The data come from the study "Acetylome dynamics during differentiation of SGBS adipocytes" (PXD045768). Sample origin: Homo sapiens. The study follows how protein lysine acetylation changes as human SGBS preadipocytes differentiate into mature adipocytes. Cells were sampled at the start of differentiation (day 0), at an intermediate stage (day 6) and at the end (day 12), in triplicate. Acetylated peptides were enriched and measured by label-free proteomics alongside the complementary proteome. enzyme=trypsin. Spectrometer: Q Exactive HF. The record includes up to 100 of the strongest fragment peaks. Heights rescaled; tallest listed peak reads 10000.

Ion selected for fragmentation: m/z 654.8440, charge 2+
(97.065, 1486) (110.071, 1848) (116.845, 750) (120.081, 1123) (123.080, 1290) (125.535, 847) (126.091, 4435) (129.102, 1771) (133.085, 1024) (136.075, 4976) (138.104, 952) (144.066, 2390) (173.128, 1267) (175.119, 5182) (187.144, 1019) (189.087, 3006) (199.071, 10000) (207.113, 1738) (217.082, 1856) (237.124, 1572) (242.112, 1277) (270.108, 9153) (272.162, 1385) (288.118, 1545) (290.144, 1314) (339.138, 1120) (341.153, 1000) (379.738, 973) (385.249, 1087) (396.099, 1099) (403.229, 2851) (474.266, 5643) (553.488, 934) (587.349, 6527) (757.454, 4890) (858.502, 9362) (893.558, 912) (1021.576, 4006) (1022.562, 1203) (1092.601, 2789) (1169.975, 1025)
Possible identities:
1. DTAYTK(ac)LALDR (0.99)
Modifications: acetylation on K6 | Calculated monoisotopic mass: 1307.6721 Da | Matched intensity: 69% | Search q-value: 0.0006 | From protein: Trimethyllysine dioxygenase, mitochondrial (TMLHE, Q9NVH6) | Peptide ends: one end was not made by the enzyme | Order not fixed by the main ion series: D1-T2
Peak annotations: y1 175.119 | y2 290.144 | y3 403.229 | y4 474.266 | y5 587.349 | y6 757.454 | y7 858.502 | y9 1092.601 | b2 217.082 | b3 288.118 | b2-H2O 199.071 | b3-H2O 270.108 | a2 189.087 | int(TK(ac)) 272.162 | imm(K(ac)-NH3) 126.091 | imm(Y) 136.075